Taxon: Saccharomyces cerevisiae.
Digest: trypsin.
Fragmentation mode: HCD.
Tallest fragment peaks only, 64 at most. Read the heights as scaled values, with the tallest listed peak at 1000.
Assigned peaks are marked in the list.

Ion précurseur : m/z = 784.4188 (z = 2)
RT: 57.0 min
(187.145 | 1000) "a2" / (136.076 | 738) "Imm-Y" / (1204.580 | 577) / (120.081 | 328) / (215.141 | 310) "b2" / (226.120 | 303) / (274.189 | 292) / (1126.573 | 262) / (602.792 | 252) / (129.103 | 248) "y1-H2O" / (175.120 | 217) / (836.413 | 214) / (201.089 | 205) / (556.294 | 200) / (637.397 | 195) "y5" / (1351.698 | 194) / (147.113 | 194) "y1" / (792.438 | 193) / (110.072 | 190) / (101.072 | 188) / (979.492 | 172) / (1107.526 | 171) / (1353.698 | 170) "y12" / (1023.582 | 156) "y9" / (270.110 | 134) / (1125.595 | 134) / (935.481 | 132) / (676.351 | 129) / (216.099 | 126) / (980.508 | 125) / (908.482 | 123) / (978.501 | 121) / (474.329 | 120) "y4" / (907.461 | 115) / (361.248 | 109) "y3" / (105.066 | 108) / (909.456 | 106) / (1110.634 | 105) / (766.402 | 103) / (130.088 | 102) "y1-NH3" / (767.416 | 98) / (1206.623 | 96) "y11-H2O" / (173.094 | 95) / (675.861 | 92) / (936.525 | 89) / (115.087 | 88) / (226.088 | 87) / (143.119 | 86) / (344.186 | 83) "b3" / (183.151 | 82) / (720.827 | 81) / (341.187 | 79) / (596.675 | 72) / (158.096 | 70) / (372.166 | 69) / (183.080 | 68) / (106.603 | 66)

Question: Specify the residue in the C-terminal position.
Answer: Lysine (K)

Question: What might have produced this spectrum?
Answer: TLENSSN[Deamidated]ALYLTLK
Confidence: strong
Alternatives: none found

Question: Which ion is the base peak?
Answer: The m/z 187.145 peak is a2, meaning the first 2 residues (TL), charge 1+, minus CO.

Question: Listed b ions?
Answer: b2 and b3.